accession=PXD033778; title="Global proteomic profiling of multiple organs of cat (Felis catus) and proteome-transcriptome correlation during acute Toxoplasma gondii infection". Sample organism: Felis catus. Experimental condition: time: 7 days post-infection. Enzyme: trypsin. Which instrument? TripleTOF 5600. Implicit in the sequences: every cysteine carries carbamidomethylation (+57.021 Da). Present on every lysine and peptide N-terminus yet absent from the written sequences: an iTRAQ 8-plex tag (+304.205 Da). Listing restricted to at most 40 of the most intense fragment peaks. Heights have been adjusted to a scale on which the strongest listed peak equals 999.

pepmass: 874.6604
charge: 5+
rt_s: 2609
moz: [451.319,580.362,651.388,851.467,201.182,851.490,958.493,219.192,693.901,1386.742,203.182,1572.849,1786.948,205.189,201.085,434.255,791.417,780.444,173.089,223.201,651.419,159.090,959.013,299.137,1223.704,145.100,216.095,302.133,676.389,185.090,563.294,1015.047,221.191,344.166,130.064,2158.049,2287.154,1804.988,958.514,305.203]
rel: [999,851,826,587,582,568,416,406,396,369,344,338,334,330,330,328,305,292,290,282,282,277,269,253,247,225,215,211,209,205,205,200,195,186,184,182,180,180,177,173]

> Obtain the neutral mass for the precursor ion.
4368.266 Da = 5 × (m/z − 1.00728).

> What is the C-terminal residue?
Residue: lysine (K).

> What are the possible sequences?
EELDKYWSQQIEESTTVITSQTAEIAEAEK
ID confidence: 99%

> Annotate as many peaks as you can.
451.319 (y1); 580.362 (y2); 651.388 (y3); 851.467 (y5); 693.901 (b6^2); 1572.849 (b7); 434.255 (b1); 791.417 (b4); 780.444 (y4); 159.090 (Imm-W); 959.013 (b10^2+i); 1223.704 (b5); 302.133 (internal TAE); 676.389 (b3); 563.294 (b2); 1015.047 (b11^2); 2287.154 (b13); 958.514 (b10^2)

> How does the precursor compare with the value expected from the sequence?
Compared with the calculated m/z (874.6598), the error amounts to +0.6 ppm.